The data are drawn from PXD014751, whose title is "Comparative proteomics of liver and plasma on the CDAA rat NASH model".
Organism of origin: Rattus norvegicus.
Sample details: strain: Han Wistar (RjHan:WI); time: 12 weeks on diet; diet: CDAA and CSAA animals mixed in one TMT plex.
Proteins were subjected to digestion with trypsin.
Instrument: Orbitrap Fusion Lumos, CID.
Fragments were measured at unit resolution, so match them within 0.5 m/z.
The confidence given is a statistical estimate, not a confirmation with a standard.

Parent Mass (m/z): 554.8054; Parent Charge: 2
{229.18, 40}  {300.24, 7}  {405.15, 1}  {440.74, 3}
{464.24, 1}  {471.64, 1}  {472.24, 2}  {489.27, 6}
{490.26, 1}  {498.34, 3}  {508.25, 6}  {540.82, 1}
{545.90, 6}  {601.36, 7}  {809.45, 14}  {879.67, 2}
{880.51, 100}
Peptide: (+42.01)-ADLEVYK(+229.16)
Probability correct: 0.50
Not ruled out: something else, 0.50
Interpreted peaks: 880.51 -> y5, 229.18 -> b2, 545.90 -> precursor-H2O^2+, 489.27 -> y6-H2O^2+, 440.74 -> y5^2+, 498.34 -> y6^2+